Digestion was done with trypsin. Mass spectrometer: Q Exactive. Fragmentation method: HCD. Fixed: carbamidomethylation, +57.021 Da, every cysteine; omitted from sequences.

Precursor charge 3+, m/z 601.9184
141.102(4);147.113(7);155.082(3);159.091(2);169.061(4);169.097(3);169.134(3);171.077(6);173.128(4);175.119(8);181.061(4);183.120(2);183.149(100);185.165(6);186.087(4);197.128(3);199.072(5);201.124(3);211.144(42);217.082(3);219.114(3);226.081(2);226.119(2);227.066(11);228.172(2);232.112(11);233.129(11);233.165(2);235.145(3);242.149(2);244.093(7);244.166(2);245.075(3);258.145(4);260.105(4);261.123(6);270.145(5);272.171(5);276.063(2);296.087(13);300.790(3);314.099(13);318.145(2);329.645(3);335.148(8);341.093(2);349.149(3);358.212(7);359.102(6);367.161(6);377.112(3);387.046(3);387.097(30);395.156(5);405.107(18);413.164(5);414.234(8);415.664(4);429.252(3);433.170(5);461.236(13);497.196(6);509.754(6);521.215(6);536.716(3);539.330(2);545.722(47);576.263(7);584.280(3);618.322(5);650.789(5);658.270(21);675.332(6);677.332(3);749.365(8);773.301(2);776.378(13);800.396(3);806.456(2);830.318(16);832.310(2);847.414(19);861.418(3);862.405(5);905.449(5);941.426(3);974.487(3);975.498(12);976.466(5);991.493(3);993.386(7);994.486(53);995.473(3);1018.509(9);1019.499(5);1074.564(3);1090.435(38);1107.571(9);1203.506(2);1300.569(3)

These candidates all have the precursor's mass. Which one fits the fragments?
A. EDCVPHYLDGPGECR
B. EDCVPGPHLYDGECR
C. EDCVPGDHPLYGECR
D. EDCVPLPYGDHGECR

D

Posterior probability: 0.99
Peak labels: 175.119 = y1; 335.148 = y2; 521.215 = y4; 658.270 = y5; 329.645 = y5++; 773.301 = y6; 830.318 = y7; 415.664 = y7++; 993.386 = y8; 497.196 = y8++; 1090.435 = y9; 545.722 = y9++; 1203.506 = y10; 1300.569 = y11; 650.789 = y11++; 245.075 = b2; 405.107 = b3; 536.716 = y9-H2O++; 227.066 = b2-H2O; 387.097 = b3-H2O; 217.082 = a2; 377.112 = a3; 318.145 = internal-PYG; 433.170 = internal-PYGD